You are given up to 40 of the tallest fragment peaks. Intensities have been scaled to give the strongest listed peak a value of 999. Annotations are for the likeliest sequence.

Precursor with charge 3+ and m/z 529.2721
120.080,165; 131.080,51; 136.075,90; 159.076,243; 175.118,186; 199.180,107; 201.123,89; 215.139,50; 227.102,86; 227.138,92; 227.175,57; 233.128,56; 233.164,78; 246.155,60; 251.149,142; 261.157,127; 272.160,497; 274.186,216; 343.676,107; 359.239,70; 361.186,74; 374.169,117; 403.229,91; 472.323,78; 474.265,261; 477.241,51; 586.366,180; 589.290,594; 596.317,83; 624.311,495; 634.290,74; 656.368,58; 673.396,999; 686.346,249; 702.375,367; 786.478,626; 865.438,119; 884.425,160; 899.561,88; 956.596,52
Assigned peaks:
175.118 → y1
274.186 → y2
403.229 → y3
474.265 → y4
589.290 → y5
702.375 → y6
865.438 → y7
251.149 → b2
477.241 → b4
624.311 → b5
361.186 → b6^2
884.425 → b7
596.317 → a5
227.102 → internal PE
374.169 → internal PEF
120.080 → imm F
136.075 → imm Y
Putative peptide: LHPEFPYLDAEVR
Match probability: 99%
Modifications: none | Precursor mass error: +0.5 ppm | Matched intensity: 45% | Bond coverage: 10 of 12 | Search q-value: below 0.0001 | Organism: Caenorhabditis elegans | Order taken from the database: L1-H2, P3-E4

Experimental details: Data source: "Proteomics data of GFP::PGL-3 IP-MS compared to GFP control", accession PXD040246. The specimen is from Caenorhabditis elegans. Recorded for this sample: material: embryos; treatment: heat stress (26 °C); extract: GFP-Trap immunoprecipitation. The digesting enzyme was trypsin. The mass spectrometer used was Orbitrap Exploris 480, with HCD as the fragmentation method.